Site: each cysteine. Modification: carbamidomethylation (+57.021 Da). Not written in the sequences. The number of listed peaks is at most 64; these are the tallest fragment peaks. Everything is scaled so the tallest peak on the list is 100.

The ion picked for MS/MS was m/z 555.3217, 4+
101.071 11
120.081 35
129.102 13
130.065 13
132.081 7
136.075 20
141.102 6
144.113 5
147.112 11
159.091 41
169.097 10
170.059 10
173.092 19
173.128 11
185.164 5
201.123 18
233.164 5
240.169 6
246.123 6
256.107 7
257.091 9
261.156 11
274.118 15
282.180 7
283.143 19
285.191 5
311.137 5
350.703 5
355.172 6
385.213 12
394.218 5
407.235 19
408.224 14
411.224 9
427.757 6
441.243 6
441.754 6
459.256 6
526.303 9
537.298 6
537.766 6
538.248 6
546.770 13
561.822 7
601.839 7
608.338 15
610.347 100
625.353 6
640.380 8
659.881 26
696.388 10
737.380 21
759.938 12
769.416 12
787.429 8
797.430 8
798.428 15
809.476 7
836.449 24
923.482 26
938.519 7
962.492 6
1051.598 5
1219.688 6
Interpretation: [+43.0058]-KISSIQSIVPALEIANAHRK
ID confidence: 99%
Could also be: none
Chemical formula: C97H168N30O29 | Backbone bonds with an ion: 13 of 19 | From protein: 60 kDa heat shock protein, mitochondrial (HSPD1, P10809) | Taxon: Homo sapiens | Precursor neutral mass: 2217.258 Da
Peaks accounted for: {"y1": 147.112, "y5": 625.353, "y6": 696.388, "y7": 809.476, "y8": 938.519, "y9": 1051.598, "y9²⁺": 526.303, "y10²⁺": 561.822, "y11": 1219.688, "y11²⁺": 610.347, "y11³⁺": 407.235, "y12²⁺": 659.881, "y14²⁺": 759.938, "b2": 285.191, "b4": 459.256, "b6²⁺": 350.703, "b7": 787.429, "b7²⁺": 394.218, "y1-H2O": 129.102, "y11-NH3²⁺": 601.839, "b4-H2O": 441.243, "b7-H2O": 769.416, "b7-H2O²⁺": 385.213, "b8-H2O²⁺": 441.754, "a1": 144.113, "internal PAL": 282.180, "internal PALE": 411.224, "imm Q": 101.071}
Probable second peptide in the scan: WSVESIFNK (2+), giving y2 261.156, b2 274.118, y3 408.224, y5 608.338, y6 737.380, y7 836.449, y8 923.482

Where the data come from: Sample origin: Homo sapiens. Recorded for this sample: material: cell line; strain: 59M. Cleaved with trypsin. Fragmentation by HCD.